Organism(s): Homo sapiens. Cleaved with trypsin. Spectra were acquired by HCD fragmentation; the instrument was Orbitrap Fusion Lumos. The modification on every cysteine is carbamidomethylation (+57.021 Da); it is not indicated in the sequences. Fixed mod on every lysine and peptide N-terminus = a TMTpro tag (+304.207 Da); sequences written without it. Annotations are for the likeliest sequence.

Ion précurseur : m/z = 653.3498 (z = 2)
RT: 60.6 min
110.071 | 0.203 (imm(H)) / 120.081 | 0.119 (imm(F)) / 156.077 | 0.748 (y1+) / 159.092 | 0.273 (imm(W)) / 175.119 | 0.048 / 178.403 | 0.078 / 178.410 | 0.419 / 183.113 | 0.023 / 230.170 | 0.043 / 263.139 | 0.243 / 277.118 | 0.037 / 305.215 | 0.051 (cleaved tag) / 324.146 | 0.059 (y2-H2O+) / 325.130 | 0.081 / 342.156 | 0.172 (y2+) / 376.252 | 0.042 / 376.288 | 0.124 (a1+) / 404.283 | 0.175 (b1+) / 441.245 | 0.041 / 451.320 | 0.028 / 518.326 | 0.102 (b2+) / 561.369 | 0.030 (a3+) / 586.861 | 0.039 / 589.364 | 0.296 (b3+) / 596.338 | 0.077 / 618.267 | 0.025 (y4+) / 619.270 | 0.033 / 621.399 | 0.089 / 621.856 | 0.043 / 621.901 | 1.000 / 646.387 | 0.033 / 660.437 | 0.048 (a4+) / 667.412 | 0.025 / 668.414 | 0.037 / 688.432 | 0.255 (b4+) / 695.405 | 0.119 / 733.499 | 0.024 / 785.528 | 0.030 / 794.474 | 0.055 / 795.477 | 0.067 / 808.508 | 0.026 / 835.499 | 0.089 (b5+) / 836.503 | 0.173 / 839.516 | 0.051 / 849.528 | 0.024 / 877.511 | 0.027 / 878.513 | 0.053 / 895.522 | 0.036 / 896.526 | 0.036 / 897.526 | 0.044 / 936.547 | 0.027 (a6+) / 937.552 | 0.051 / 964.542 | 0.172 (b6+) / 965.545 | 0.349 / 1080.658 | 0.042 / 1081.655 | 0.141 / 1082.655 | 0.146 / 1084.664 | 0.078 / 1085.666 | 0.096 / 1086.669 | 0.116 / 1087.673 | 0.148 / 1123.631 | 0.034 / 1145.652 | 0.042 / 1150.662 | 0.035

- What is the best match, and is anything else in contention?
  * VNAVFEWH, probability 0.99

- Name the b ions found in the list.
  b1, b2, b3, b4, b5 and b6.

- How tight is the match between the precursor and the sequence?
  Calculation gives m/z 653.3492, hence an error of +0.9 ppm.

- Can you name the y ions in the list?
  y1, y2 and y4.

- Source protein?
  Peroxisomal multifunctional enzyme type 2 (HSD17B4, P51659), residues 646 to 653.